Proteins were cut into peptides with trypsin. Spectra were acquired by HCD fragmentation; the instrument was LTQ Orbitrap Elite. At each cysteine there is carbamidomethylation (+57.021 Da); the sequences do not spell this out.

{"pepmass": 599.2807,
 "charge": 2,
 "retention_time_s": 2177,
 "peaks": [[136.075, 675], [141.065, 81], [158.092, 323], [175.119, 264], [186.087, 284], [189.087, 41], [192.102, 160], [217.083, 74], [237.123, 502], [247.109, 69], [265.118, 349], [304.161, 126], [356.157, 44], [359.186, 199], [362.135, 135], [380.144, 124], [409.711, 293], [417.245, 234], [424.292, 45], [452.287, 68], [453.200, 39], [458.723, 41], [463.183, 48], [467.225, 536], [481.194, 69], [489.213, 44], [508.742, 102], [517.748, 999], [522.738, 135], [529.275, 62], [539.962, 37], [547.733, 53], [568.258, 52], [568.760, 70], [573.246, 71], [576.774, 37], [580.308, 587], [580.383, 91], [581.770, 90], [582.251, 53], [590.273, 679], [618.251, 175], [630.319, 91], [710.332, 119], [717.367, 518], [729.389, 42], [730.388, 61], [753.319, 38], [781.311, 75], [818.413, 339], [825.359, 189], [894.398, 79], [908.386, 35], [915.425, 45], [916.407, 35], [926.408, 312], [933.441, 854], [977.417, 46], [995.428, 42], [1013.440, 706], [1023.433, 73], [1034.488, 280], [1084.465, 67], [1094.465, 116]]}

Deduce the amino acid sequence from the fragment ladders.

The precursor m/z of 599.2807 at charge 2+ translates to a neutral mass of 1196.547 Da.

y ladder (C-terminus first), start = water + proton (19.018):
y1 175.119: +156.101 = R
y2 304.161: +129.042 = E
y3 417.245: +113.084 = L/I
y4 580.308: +163.063 = Y
y5 717.367: +137.059 = H
y6 818.413: +101.046 = T
y7 933.441: +115.028 = D
y8 1034.488: +101.047 = T
From: last y ion; to: whole peptide (MH+); difference: 163.07 = Y

b series, reading in from the N-terminus, initial value a proton (1.007):
b2 265.118: +264.111 = a gap that could be T + Y
b3 380.144: +115.026 = D
b4 481.194: +101.050 = T
b5 618.251: +137.057 = H
b6 781.311: +163.060 = Y
b7 894.398: +113.087 = L/I
b8 1023.433: +129.035 = E
MH+ - H2O - last b ion: 156.11 = R

The match is the peptide YTDTHYLER. Its calculated mass is 1196.546 Da. The masses do not tell L from I, so that choice is not read from the ladders.

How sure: 99%
Peak labels:
517.75: y8²⁺
933.44: y7
590.27: precursor-H2O²⁺
136.08: immonium Y
580.31: y4
467.23: y7²⁺
717.37: y5
237.12: a2
265.12: b2
818.41: y6
158.09: y1-NH3
409.71: y6²⁺
1034.49: y8
175.12: y1
417.25: y3
359.19: y5²⁺
618.25: b5
362.14: b3-H2O
304.16: y2
380.14: b3
508.74: y8-H2O²⁺
894.40: b7
781.31: b6
217.08: int TD
1023.43: b8
247.11: b2-H2O
481.19: b4
463.18: b4-H2O
915.43: y7-H2O
189.09: int TD-CO
453.20: a4
753.32: a6
916.41: y7-NH3
Likely also present: NASTDFDATEK [z=2] - b2 186.09, y6 710.33, y7 825.36, y8 926.41, y9 1013.44